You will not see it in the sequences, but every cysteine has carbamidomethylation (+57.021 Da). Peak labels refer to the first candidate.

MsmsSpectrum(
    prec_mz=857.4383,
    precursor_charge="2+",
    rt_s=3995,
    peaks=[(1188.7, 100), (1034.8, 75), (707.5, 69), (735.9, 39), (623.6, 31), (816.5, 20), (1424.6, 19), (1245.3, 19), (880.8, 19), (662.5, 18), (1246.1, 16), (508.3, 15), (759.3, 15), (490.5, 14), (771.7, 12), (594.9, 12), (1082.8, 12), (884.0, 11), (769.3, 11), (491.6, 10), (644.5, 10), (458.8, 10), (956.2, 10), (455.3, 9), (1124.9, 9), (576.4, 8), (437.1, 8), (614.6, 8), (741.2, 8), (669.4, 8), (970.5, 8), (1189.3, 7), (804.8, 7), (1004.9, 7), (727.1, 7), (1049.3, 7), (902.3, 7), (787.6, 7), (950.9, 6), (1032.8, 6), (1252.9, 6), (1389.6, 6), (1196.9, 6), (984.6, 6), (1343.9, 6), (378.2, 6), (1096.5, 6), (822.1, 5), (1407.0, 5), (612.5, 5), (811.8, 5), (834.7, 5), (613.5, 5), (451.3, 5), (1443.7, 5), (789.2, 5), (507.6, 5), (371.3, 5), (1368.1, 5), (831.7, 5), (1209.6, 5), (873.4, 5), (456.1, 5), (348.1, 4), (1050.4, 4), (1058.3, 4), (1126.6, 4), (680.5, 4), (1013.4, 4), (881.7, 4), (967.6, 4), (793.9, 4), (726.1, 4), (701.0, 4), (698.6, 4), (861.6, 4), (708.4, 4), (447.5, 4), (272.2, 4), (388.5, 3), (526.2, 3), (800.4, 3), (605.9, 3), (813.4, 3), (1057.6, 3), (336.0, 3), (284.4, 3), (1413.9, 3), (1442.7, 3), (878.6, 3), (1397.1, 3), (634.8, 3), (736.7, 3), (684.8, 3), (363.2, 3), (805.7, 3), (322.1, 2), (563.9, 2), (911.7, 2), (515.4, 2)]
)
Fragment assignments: 272.2 is y2 | 515.4 is y5 | 612.5 is y6 | 669.4 is y7 | 880.8 is y10 | 1034.8 is y12 | 1188.7 is y14 | 594.9 is y14++ | 1413.9 is y17 | 707.5 is y17++ | 735.9 is y18++ | 771.7 is y19++ | 623.6 is b8 | 680.5 is b9 | 834.7 is b11 | 1343.9 is b18 | 614.6 is y15-H2O++ | 451.3 is b6-H2O | 508.3 is b7-H2O | 662.5 is b9-H2O | 816.5 is b11-H2O | 970.5 is b13-H2O | 881.7 is y10 M+1
Candidate peptides: {"ATAGPAGPGPGPGGGPGSVPR": 0.99}
Molecular formula: C73H116N24O24 | Calculated mass: 1712.8594 Da | Precursor mass error: +1.5 ppm | Bond coverage: 12 of 20 | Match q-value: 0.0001 | Protein's organism: Bos taurus | Observed mass: 1712.862 Da | Residues the ladder does not order: A1-T2, P5-G7, P10-G11, P12-G14, G17-S18, P20-R21

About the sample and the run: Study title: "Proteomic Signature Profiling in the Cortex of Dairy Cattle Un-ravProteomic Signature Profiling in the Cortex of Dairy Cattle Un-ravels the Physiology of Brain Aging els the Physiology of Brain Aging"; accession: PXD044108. Source organism: Bos taurus. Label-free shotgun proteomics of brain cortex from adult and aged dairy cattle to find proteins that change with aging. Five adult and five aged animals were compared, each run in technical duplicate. Conditions of this sample: material: brain cortex; health: healthy; treatment: aged (16-24 years). Cleavage enzyme: trypsin. The peptide ions were fragmented by CID; the mass spectrometer was LTQ Orbitrap. Fragment m/z values are accurate only to about 0.5.